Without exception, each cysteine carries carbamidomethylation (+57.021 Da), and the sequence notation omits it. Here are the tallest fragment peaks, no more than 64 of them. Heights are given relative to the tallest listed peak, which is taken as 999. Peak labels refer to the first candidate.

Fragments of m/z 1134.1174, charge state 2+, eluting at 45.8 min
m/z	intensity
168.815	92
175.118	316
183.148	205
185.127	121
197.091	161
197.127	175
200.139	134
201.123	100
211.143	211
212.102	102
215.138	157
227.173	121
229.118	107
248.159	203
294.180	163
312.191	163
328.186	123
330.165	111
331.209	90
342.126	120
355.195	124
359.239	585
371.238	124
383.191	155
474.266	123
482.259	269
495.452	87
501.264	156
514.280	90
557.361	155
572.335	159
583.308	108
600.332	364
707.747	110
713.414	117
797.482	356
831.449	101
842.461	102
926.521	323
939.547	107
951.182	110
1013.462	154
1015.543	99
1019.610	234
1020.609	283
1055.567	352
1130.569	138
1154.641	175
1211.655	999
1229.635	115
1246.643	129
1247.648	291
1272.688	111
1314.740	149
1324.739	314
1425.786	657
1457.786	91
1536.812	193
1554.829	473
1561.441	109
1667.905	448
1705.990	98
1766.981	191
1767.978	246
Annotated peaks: nothing assigned
Matches: no peptide assigned
Measured neutral mass: 2266.220 Da

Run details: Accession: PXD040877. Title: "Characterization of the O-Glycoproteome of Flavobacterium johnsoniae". Sample: Flavobacterium johnsoniae UW101. Conditions of this sample: strain: UW101; material: soluble fraction; extract: SDS-PAGE gel bands, trypsin digest. Digestion enzyme: trypsin. These spectra were measured on Orbitrap Fusion Lumos.